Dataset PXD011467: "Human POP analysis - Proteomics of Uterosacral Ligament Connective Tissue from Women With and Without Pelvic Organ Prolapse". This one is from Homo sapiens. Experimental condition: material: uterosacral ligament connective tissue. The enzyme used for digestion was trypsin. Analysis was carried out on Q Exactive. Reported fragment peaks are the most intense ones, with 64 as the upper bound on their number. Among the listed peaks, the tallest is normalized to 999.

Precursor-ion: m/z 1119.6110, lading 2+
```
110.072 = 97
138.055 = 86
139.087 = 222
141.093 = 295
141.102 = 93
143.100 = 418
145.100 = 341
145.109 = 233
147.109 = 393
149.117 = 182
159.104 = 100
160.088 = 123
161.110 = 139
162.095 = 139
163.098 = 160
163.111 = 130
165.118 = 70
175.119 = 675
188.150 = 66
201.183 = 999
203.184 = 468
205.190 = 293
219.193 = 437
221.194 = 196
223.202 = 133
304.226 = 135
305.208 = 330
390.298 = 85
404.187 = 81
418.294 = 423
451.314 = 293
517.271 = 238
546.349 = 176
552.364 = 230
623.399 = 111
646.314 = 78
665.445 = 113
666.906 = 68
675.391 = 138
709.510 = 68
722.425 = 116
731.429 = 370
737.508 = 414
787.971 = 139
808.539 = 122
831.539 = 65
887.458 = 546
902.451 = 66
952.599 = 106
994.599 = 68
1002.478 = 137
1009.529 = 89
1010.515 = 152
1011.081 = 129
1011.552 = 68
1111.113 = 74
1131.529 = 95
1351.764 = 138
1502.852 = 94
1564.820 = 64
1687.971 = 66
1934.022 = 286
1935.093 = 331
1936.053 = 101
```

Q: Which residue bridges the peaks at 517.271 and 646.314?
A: The two peaks differ by 129.043; this matches glutamate (E), residue mass 129.043.

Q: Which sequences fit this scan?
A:
  (itraq8)-LQEK(itraq8)EDLQELNDR (99%)

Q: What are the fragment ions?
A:
y1	175.12
a1	390.30
y3	404.19
b1	418.29
y4	517.27
b2	546.35
y5	646.31
b3	675.39
y7	887.46
y12-NH3++	902.45
y8	1002.48
precursor-NH3++	1111.11
y9	1131.53
b6	1351.76